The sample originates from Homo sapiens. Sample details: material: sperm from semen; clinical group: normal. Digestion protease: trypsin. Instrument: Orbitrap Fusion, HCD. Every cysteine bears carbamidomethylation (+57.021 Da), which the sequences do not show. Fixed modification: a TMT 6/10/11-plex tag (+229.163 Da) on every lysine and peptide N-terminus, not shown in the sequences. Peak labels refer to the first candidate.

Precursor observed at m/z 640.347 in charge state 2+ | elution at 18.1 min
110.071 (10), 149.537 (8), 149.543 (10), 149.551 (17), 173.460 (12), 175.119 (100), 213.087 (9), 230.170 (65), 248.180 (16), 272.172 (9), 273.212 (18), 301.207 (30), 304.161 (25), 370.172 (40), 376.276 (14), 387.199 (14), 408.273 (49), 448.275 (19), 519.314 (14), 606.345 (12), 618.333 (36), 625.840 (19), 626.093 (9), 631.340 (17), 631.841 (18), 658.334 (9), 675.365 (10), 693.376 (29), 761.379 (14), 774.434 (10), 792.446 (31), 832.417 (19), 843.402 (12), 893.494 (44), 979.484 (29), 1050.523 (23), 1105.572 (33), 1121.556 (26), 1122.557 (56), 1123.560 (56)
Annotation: 175.119: y1; 213.087: internal PD; 230.170: intact tag; 273.212: a1; 301.207: b1; 370.172: y3-NH3; 387.199: y3; 448.275: b2; 519.314: b3; 606.345: b4; 631.340: p-H2O++; 631.841: p-H2O++ 13C; 675.365: b5-H2O; 693.376: b5; 761.379: y7; 774.434: b6-H2O; 792.446: b6; 832.417: y8; 893.494: b7; 979.484: y9; 1105.572: b9
Peptide: AFASSVTPDR
ID confidence: near certain
Theoretical neutral mass: 1278.6771 Da; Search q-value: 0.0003; Species: Homo sapiens; Order taken from the database: P8-D9